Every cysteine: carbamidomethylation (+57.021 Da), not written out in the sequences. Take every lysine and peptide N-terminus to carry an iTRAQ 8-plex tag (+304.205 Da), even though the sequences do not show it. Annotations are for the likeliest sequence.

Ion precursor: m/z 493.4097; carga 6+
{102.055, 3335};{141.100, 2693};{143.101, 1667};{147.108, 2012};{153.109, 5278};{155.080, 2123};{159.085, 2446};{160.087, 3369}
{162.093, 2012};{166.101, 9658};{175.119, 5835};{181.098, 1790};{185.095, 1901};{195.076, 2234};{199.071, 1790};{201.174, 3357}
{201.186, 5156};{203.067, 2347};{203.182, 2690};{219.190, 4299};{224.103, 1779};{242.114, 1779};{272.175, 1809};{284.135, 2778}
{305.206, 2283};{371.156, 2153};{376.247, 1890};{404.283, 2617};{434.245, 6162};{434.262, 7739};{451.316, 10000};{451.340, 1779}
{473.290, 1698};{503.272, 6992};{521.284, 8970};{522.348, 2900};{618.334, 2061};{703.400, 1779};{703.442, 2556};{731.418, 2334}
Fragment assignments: 451.316 (y1 +K), 522.348 (y2 +A), 521.284 (b2 +ES), 618.334 (b3 +P), 731.418 (b4 +L), 503.272 (b2-H2O), 371.156 (int EPGS), 102.055 (immonium E)
First choice: ESPLQTPADDGSEEPGSETSDAK (90%)
Theoretical neutral mass: 2954.4090 Da
Precursor mass error: +1.9 ppm
Matched intensity: 28%
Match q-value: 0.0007
Protein's organism: Felis catus
Precursor neutral mass: 2954.415 Da

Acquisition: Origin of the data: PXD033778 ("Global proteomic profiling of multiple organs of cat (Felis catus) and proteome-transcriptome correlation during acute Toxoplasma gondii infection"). Taxonomy: Felis catus. Sample conditions: time: 7 days post-infection. Digestion of the proteins employed trypsin. Data acquired on TripleTOF 5600.